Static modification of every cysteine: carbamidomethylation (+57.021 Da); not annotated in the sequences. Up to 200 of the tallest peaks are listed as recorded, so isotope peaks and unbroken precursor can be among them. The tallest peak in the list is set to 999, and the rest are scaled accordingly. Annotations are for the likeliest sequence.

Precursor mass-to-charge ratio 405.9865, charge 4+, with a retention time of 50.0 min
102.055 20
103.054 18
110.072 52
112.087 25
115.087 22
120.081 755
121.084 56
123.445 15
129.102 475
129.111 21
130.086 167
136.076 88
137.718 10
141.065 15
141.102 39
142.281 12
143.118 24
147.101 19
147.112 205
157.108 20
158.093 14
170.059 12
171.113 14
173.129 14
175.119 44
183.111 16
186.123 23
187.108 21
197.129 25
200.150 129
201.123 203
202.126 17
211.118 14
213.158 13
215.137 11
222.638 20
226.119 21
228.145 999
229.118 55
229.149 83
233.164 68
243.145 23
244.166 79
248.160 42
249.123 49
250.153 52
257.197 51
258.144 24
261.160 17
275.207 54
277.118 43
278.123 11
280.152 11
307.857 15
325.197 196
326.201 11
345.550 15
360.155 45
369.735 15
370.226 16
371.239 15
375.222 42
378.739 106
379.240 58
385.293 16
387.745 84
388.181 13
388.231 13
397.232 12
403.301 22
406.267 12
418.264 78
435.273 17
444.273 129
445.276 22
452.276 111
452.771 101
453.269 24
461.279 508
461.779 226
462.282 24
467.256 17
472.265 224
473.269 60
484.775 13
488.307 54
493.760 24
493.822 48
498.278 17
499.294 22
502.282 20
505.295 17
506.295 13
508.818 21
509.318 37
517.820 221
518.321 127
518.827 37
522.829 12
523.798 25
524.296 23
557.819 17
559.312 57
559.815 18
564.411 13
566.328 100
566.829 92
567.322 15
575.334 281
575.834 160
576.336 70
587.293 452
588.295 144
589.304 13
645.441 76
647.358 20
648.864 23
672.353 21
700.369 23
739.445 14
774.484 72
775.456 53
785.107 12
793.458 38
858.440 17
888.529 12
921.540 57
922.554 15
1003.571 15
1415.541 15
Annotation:
228.145  b2
120.081  imm. F
461.279  y7^2+
129.102  y1-H2O
587.293  b5
575.334  y9^2+
461.779  y7^2+ M+1
472.265  b4
517.820  y8^2+
147.112  y1
201.123  internal-DL-CO
325.197  b3
130.086  y1-NH3
575.834  y9^2+ M+1
588.295  b5 M+1
200.150  a2
444.273  a4
518.321  y8^2+ M+1
452.276  y7-H2O^2+
378.739  y6-H2O^2+
566.328  y9-H2O^2+
566.829  y9-H2O^2+ M+1
387.745  y6^2+
229.149  b2 M+1
645.441  y5
774.484  y6
576.336  y9^2+ M+2
233.164  internal-LF-CO
473.269  b4 M+1
379.240  y6-H2O^2+ M+1
121.084  imm. F M+1
229.118  internal-DL
275.207  y2
257.197  y2-H2O
249.123  internal-FE-CO
360.155  internal-PFD
277.118  internal-FE
518.827  y8^2+ M+2
112.087  imm. R-NH3
462.282  y7^2+ M+2
243.145  internal-NK
648.864  y10^2+
445.276  a4 M+1
403.301  y3
508.818  y8-H2O^2+
129.111  a1
102.055  imm. E
261.160  internal-LF
202.126  internal-DL-CO M+1
385.293  y3-H2O
371.239  internal-NKK
307.857  y7^3+
345.550  y8^3+
211.118  b2-NH3
589.304  b5 M+2
326.201  b3 M+1
278.123  internal-FE M+1
First choice: RAPFDLFENKKKK (0.99)
Modified residues: none
Formula: C75H121N21O19
Calculated monoisotopic mass: 1619.9148 Da
Precursor mass error: +1.3 ppm
Intensity explained: 79%
Measured neutral mass: 1619.917 Da

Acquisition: The sample under study is from Homo sapiens. The sample: clinical group: acute myeloid leukemia; method: Q Exactive LC-MS/MS. Digestion protease: trypsin. The spectra were recorded with HCD fragmentation.